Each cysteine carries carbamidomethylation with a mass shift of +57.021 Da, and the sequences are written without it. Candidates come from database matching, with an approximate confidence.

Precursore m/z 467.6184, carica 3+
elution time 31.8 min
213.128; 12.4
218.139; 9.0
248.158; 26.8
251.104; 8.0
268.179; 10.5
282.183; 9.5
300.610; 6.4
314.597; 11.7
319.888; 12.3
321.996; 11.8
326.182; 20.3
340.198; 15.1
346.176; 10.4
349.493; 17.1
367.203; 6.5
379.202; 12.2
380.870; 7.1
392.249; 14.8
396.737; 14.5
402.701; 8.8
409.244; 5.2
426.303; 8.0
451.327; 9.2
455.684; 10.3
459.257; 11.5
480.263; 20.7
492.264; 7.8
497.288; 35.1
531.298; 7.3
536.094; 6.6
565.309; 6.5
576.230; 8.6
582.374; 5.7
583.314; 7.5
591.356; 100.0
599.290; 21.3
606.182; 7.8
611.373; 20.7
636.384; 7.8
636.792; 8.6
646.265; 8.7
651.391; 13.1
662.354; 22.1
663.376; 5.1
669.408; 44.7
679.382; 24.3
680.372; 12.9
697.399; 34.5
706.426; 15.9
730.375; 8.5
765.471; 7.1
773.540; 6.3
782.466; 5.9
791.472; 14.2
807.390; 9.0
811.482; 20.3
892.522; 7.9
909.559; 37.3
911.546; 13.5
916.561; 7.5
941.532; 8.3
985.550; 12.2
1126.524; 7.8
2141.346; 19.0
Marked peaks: 248.158 [y2], 268.179 [b2-NH3], 340.198 [b6-H2O^2+], 379.202 [y3], 396.737 [b7-H2O^2+], 480.263 [b4-NH3], 497.288 [b4], 591.356 [y5], 669.408 [a6], 679.382 [b6-H2O], 680.372 [b6-NH3], 697.399 [b6], 791.472 [y7], 892.522 [b8-NH3], 909.559 [b8]
Putative peptide: KRPDLSIVIMTK
ID confidence: confident
PTMs: none | Mass error: +8.0 ppm | Explained intensity: 44% | Bonds covered: 7 of 11 | Measured neutral mass: 1399.833 Da | Residues the ladder does not order: K1-D4, T11-K12

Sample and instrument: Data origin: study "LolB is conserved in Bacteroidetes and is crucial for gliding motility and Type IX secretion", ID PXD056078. The biological source of the sample is Flavobacterium johnsoniae. Digestion: trypsin. Instrument of acquisition: timsTOF Pro.